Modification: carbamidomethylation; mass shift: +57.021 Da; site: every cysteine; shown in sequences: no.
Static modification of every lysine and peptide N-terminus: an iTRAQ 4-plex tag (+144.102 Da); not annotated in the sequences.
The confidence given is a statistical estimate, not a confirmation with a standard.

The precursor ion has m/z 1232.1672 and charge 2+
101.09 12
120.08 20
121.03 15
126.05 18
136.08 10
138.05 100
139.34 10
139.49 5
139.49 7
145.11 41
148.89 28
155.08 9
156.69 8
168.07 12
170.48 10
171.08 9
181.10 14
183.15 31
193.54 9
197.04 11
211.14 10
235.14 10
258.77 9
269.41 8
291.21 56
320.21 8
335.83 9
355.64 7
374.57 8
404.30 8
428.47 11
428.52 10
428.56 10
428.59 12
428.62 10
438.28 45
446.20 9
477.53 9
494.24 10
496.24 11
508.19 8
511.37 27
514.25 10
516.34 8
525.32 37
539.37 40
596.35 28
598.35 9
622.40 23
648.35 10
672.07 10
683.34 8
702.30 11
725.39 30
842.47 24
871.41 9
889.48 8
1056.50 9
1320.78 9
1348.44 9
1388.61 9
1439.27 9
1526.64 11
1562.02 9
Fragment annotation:
120.08 Imm-F
145.11 intact tag
291.21 y1
438.28 y2
511.37 a4
514.25 int(PITSD)
525.32 y3
539.37 b4
596.35 y4
622.40 b5-18
725.39 y5
842.47 b7
First choice: LAPITSDPTEATAVGAVEASFK - 0.90
Share of listed intensity explained: 38%
Bonds covered: 7 of 21
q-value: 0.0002
Protein: Pyruvate kinase PKM (PKM, P14618)
Protein positions: 401-422
Precursor neutral mass: 2462.320 Da
Order not shown by the fragments: L1-I4, T5-D7, P8-V17

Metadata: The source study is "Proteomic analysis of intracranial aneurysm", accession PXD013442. The sample derives from Homo sapiens. The study examines the proteomic basis of intracranial aneurysm formation, rupture and subsequent cerebral vasospasm. Pooled brain vessel tissue and serum from three patient subgroups with intracranial aneurysm and a control group without cerebrovascular disorder were compared by iTRAQ labelling, with each run holding all four groups. Sample conditions: material: brain vessel tissue; groups in itraq mix: control and three intracranial aneurysm subgroups (pooled). The proteins underwent trypsin digestion. The instrument was LTQ Orbitrap, and the fragmentation method was HCD.